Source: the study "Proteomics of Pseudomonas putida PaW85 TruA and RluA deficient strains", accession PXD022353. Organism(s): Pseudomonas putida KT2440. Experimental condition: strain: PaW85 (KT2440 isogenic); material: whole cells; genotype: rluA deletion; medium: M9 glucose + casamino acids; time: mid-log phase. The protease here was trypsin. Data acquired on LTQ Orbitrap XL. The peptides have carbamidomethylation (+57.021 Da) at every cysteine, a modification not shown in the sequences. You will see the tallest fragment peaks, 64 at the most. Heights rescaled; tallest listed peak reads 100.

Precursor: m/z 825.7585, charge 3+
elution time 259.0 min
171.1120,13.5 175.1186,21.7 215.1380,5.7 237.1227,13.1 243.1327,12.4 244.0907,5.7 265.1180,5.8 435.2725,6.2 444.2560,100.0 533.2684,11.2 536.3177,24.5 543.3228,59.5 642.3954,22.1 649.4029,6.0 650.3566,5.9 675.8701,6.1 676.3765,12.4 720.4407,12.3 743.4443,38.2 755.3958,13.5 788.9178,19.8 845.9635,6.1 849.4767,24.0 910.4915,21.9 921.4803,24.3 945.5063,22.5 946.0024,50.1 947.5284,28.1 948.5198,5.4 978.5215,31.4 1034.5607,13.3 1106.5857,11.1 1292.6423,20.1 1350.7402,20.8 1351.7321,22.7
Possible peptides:
#1 QDIGEVLIDSIDAQEEALTFIR - 0.99
Modifications: none
Formula: C108H175N27O39
Precursor error: -0.2 ppm
Matched intensity: 25%
Backbone bonds with an ion: 11 of 21
Order taken from the database: Q1-D2, I3-L7, I8-I11, D12-A13, F20-I21
Labelled peaks: y1 175.1186; b2 244.0907; y3 435.2725; y4 536.3177; y5 649.4029; y6 720.4407; b7 755.3958; y7 849.4767; y8 978.5215; y9 1106.5857; y11 1292.6423